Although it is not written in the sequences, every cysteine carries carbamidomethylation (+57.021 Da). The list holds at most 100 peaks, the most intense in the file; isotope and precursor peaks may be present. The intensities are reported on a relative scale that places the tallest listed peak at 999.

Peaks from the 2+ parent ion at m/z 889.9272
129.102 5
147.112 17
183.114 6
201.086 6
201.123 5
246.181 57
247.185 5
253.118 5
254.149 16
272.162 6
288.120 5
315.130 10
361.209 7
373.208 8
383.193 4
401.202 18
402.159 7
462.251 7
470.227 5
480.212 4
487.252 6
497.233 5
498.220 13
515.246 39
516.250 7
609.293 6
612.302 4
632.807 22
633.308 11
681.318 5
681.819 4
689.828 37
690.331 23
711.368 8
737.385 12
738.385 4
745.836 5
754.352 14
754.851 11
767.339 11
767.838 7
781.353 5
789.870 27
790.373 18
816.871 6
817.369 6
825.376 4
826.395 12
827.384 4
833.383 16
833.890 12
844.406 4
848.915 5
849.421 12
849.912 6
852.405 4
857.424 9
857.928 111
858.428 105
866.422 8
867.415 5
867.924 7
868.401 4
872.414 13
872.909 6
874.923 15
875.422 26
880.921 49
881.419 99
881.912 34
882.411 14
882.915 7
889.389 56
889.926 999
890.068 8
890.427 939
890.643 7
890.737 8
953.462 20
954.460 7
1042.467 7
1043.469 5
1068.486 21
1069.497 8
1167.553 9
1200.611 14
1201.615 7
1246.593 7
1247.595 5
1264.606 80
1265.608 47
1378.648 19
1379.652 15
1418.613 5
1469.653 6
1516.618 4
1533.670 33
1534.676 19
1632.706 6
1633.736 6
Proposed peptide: LSAENPVDTDKM(+15.99)TDVK (firm)
Modified residues: oxidation on M12
Calculated monoisotopic mass: 1777.8404 Da
Error: -0.3 ppm
Backbone bonds with an ion: 15 of 15
Protein match: Pre-mRNA-splicing factor ATP-dependent RNA helicase-like protein cdc28 (cdc28, Q10752)
Protein positions: 391-406
Species: Schizosaccharomyces pombe
Measured neutral mass: 1777.840 Da
Identified fragments: parent^2 at 889.926, parent^2 13C at 890.427, parent-64^2 at 857.928, parent-64^2 13C at 858.428, parent-17^2 at 881.419, y11 at 1264.606, y2 at 246.181, parent-18^2 at 880.921, y11 13C at 1265.608, b5 at 515.246, y12^2 at 689.828, b14 at 1533.670, y14^2 at 789.870, y12^2 13C at 690.331, y11^2 at 632.807, y9 at 1068.486, y8 at 953.462, y12 at 1378.648, b14 13C at 1534.676, y14^2 13C at 790.373, b4 at 401.202, y1 at 147.112, b3-18 at 254.149, y15^2 at 833.383, y12 13C at 1379.652, y13^2 at 754.352, y11-64 at 1200.611, b5-17 at 498.220, y15^2 13C at 833.890, y6 at 737.385, b8 at 826.395, y11^2 13C at 633.308, b14^2 at 767.339, y13^2 13C at 754.851, int(AEN) at 315.130, y10 at 1167.553, b7 at 711.368, a4 at 373.208, y9 13C at 1069.497, int(SAEN) at 402.159, y4 at 462.251, y11-18 at 1246.593, y8 13C at 954.460, b10 at 1042.467, b14^2 13C at 767.838, y11-64 13C at 1201.615, y3 at 361.209, b5 13C at 516.250, b15^2 13C at 817.369, int(AE) at 201.086, b15^2 at 816.871, b2-18 at 183.114, a5 at 487.252, b3 at 272.162, y5 at 609.293, y1-18 at 129.102, int(SAE) at 288.120, b5-18 at 497.233, b2 at 201.123, y12-17^2 at 681.318, y11-18 13C at 1247.595, y13-17^2 at 745.836, y2 13C at 247.185, y14-17^2 at 781.353, b10 13C at 1043.469, y6 13C at 738.385, y7 at 852.405, b6 at 612.302, y12-17^2 13C at 681.819, b4-18 at 383.193

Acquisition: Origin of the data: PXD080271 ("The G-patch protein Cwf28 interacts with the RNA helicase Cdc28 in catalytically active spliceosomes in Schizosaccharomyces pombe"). Origin (species): Schizosaccharomyces pombe. Recorded for this sample: strain: h- cwf28-TAP::KanMX4; genotype: Cwf28 C-terminally TAP-tagged; material: tandem affinity purification eluate from cells; treatment: bait: Cwf28-TAP; medium: YE + 5S, 32 °C; extract: tandem affinity purification, tryptic digest. Digestion enzyme: trypsin. MS/MS on LTQ Orbitrap Elite, fragmentation by HCD.